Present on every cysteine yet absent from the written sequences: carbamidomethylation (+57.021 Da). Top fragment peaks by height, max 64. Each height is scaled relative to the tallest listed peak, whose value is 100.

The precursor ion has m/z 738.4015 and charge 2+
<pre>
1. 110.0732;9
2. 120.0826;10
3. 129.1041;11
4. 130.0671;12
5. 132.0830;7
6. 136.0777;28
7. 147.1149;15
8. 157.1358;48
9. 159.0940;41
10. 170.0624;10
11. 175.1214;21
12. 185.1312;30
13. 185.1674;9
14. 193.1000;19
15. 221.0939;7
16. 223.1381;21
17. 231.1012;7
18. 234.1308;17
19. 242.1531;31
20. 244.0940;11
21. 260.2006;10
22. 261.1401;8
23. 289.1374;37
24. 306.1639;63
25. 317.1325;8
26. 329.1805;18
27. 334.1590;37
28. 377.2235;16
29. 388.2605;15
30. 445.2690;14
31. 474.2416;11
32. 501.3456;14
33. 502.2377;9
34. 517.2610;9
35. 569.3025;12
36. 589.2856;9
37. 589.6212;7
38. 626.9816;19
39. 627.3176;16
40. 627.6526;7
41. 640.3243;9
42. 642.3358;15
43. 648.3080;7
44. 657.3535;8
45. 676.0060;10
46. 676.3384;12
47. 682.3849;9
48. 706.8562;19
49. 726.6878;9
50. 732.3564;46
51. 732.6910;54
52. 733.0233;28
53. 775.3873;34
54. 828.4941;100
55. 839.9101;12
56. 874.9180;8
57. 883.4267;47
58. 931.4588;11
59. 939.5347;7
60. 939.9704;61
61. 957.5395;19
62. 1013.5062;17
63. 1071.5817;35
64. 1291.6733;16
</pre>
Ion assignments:
- y7, 828.4941
- a2, 157.1358
- y9, 1071.5817
- b3, 242.1531
- b2, 185.1312
- Imm-Y, 136.0777
- y8, 957.5395
- y11, 1291.6733
- y1, 147.1149
- y3, 388.2605
- y4, 501.3456
- internal-PTEIQ, 569.3025
- y1-H2O, 129.1041
- y2, 260.2006
- internal-PTEIQI, 682.3849
- b5-NH3, 502.2377
- b6, 648.3080
- y8-H2O, 939.5347
Interpretation: ALGYNEPTEIQIK - 99%
Mods: none; Mass error: +14.7 ppm; Share of listed intensity explained: 32%; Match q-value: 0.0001; Measured neutral mass: 1474.788 Da

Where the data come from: Conditions of this sample: material: bacterial cells; medium: meat simulation medium; time: exponential growth phase. The proteins underwent trypsin digestion. The fragmentation method was HCD, and the measurements were made on Q Exactive HF-X.